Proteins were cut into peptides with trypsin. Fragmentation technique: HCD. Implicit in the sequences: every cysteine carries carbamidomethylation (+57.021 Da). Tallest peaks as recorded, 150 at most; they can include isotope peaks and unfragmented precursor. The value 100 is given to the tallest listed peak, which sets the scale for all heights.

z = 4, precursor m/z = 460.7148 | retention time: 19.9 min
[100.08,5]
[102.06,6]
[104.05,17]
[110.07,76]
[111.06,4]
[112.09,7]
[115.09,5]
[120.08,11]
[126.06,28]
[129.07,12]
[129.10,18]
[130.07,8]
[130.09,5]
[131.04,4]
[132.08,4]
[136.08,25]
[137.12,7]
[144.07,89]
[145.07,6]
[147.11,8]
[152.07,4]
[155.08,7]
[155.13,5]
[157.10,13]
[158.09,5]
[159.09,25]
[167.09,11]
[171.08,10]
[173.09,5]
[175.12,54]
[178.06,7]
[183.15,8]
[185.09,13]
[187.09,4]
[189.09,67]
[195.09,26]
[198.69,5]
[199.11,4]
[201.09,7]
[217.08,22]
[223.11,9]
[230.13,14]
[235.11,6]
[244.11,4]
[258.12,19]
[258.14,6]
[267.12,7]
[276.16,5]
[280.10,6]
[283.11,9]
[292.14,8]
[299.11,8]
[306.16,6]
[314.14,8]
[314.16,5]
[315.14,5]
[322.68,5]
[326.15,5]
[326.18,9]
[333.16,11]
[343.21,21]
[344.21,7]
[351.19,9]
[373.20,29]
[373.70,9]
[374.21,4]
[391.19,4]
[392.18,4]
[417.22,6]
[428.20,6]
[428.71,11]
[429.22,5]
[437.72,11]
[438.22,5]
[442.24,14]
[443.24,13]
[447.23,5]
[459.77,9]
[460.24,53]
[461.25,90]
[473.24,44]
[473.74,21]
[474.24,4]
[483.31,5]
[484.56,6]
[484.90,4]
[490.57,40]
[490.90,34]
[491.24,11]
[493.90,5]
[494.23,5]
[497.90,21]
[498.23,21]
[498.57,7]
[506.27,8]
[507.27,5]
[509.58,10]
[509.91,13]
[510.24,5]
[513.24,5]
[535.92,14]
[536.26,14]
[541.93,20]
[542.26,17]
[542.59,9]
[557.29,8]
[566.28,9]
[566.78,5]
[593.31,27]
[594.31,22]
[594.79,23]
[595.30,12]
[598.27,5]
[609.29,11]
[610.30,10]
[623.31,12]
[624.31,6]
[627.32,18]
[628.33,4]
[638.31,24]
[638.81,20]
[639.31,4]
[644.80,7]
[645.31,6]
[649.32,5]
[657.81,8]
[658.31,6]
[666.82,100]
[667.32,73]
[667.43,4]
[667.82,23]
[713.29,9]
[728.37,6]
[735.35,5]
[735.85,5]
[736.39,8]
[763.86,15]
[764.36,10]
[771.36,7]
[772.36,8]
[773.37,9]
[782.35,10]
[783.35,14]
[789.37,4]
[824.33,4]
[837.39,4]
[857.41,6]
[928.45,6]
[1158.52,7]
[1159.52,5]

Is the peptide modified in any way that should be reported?
No reportable modification.

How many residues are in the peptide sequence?
Residue count: 17.

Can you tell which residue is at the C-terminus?
Arginine, i.e. R.

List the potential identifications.
DTPGHGSGWAETPRTDR - almost certain

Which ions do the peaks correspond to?
102.06 -> imm. E; 110.07 -> imm. H; 112.09 -> imm. R-NH3; 155.08 -> int PG; 158.09 -> y1-NH3; 159.09 -> imm. W; 167.09 -> int GH-CO; 173.09 -> int AE-CO; 175.12 -> y1; 189.09 -> a2; 195.09 -> int GH; 199.11 -> int TP; 201.09 -> int AE; 217.08 -> b2; 230.13 -> int WA-CO; 244.11 -> int GW; 258.12 -> int WA; 292.14 -> int PGH; 314.14 -> b3; 314.16 -> y5-NH3^2; 315.14 -> int GWA; 322.68 -> y5^2; 373.20 -> y6^2; 373.70 -> y6^2 iso1; 391.19 -> y3; 437.72 -> y7^2; 438.22 -> y7^2 iso1; 473.24 -> y8^2; 473.74 -> y8^2 iso1; 474.24 -> y8^2 iso2; 490.57 -> y13^3; 490.90 -> y13^3 iso1; 491.24 -> y13^3 iso2; 509.58 -> y14^3; 509.91 -> y14^3 iso1; 510.24 -> y14^3 iso2; 541.93 -> y15^3; 542.26 -> y15^3 iso1; 542.59 -> y15^3 iso2; 566.28 -> y9^2; 566.78 -> y9^2 iso1; 594.79 -> y10^2; 595.30 -> y10^2 iso1; 627.32 -> y5-NH3; 628.33 -> y5-NH3 iso1; 638.31 -> y11^2; 638.81 -> y11^2 iso1; 639.31 -> y11^2 iso2; 657.81 -> y12-H2O^2; 658.31 -> y12-H2O^2 iso1; 666.82 -> y12^2; 667.32 -> y12^2 iso1; 667.82 -> y12^2 iso2; 728.37 -> y6-NH3; 735.35 -> y13^2; 735.85 -> y13^2 iso1; 763.86 -> y14^2; 764.36 -> y14^2 iso1; 857.41 -> y7-NH3; 928.45 -> y8-NH3

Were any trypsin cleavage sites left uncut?
The sequence shows 1: after R14.